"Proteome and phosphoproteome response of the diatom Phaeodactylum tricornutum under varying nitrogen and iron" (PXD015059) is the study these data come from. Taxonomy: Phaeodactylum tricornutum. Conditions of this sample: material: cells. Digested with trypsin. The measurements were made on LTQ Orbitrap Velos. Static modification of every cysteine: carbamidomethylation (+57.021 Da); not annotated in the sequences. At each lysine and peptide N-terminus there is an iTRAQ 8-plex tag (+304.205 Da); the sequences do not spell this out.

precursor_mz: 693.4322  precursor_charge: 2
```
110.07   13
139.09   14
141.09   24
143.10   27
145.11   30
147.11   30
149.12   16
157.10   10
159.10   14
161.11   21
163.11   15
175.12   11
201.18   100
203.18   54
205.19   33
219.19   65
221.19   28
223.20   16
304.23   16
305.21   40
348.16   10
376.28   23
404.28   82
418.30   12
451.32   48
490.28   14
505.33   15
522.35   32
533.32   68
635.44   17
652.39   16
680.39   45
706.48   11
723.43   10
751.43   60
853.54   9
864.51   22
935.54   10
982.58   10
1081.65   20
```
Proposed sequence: VQ(+0.98)FALAK
Probability correct: 99%
PTMs: deamidation on Q2
Theoretical neutral mass: 1384.8540 Da
Error: -3.0 ppm
Backbone bonds with an ion: 6 of 6
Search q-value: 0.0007
Species: Phaeodactylum tricornutum
Peak identities: whole tag 305.21, int(Q(+0.98)FA) 348.16, a1 376.28, b1 404.28, y1 451.32, a2 505.33, y2 522.35, b2 533.32, y3 635.44, a3 652.39, b3 680.39, y4 706.48, a4 723.43, b4 751.43, y5 853.54, b5 864.51, b6 935.54, y6 982.58